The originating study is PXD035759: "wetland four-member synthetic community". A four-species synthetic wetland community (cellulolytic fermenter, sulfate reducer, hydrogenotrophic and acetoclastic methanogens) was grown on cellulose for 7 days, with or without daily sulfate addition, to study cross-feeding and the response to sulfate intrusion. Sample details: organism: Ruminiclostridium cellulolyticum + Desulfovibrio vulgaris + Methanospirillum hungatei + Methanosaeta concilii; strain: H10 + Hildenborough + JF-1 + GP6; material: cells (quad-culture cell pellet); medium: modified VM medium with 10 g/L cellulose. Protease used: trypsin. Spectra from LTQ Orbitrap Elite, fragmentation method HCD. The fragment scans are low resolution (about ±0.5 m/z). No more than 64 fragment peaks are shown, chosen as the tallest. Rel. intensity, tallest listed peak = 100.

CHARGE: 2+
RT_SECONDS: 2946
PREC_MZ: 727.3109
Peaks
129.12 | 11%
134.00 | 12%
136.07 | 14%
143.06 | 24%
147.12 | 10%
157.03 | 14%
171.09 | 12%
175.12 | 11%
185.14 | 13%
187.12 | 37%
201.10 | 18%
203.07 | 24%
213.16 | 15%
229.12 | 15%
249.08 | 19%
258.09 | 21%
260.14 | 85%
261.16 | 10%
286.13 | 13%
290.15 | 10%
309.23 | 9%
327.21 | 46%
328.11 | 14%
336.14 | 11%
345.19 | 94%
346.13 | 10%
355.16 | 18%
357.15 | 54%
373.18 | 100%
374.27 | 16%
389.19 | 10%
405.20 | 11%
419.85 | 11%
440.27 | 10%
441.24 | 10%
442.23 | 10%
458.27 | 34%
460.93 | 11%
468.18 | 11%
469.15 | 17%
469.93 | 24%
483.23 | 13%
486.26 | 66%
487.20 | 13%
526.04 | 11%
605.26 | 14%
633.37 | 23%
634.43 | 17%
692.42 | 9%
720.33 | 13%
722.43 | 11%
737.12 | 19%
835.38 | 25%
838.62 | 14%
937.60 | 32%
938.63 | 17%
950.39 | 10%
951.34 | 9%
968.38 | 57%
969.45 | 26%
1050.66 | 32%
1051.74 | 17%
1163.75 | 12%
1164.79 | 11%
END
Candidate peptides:
1) SDGIIPMQEFSDD [very strong]
PTMs: none; Molecular formula: C61H92N14O25S; Calculated mass: 1452.6079 Da; Precursor error: -0.4 ppm; Intensity explained: 45%; Bonds covered: 8 of 12; Protein: 4-hydroxy-3-methylbut-2-enyl diphosphate reductase (ispH, B8I2T6); Position in protein: 325-337; Peptide ends: one end was not made by the enzyme; Residues the ladder does not order: S1-D2, P6-E9
Peak identities: y1 = 134.00, a2 = 175.12, b2-H2O = 185.14, b2 = 203.07, y2 = 249.08, b3 = 260.14, y3 = 336.14, a4 = 345.19, b4-H2O = 355.16, b4 = 373.18, b4 13C = 374.27, a5 = 458.27, b5-H2O = 468.18, y4 = 483.23, b5 = 486.26, b5 13C = 487.20, y8-H2O = 950.39, y8 = 968.38, y8 13C = 969.45